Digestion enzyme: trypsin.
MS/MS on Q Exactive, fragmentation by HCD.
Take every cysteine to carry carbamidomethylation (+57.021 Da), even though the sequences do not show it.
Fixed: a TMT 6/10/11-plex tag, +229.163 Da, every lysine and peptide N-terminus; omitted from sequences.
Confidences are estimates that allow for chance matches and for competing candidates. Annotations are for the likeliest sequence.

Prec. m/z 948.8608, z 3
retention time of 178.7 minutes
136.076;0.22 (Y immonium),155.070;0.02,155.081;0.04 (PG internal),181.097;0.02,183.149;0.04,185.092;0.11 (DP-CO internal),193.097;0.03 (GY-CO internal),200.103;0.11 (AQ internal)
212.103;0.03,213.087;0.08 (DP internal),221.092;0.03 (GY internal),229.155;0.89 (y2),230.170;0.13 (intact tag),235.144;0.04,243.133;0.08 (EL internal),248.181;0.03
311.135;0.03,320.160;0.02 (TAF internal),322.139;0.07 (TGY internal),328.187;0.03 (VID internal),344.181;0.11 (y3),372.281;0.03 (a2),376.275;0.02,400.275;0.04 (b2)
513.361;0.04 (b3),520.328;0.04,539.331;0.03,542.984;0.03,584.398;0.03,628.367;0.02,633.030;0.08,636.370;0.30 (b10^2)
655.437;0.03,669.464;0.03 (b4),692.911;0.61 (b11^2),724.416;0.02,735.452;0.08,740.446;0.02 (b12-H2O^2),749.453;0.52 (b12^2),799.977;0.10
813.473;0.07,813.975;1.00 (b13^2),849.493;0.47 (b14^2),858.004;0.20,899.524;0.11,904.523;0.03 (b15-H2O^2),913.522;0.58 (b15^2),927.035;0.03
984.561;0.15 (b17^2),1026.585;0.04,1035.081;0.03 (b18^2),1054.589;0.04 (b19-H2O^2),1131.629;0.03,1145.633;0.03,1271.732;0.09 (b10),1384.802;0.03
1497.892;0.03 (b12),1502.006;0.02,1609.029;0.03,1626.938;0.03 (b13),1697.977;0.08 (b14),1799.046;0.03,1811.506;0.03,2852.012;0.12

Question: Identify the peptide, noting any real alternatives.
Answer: GIIRPGTAFELLEAQAATGYVIDPI 0.99